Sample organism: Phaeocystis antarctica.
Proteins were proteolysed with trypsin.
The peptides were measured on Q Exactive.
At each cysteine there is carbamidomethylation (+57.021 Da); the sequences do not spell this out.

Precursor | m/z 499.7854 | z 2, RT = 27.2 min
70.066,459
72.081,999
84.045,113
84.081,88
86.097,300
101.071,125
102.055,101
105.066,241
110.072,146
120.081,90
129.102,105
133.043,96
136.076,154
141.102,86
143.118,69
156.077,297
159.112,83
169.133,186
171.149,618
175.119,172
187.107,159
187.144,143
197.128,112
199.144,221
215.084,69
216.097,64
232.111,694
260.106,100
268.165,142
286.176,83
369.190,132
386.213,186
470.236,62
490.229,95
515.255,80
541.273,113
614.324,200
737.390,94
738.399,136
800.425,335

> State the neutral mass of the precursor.
997.556 Da, the result of (m/z minus 1.00728) times 2.

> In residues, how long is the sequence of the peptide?
It has 9 residues.

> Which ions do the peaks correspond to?
175.12 = y1, 386.21 = y3, 515.26 = y4, 614.32 = y5, 800.43 = y7, 199.14 = b2, 286.18 = b3, 369.19 = y3-17, 268.17 = b3-18, 171.15 = a2, 159.11 = int(VS-28), 187.11 = int(VS), 70.07 = Imm-P, 72.08 = Imm-V, 84.05 = Imm-E-18, 102.06 = Imm-E

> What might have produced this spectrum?
VVSVVEPNR (almost certain)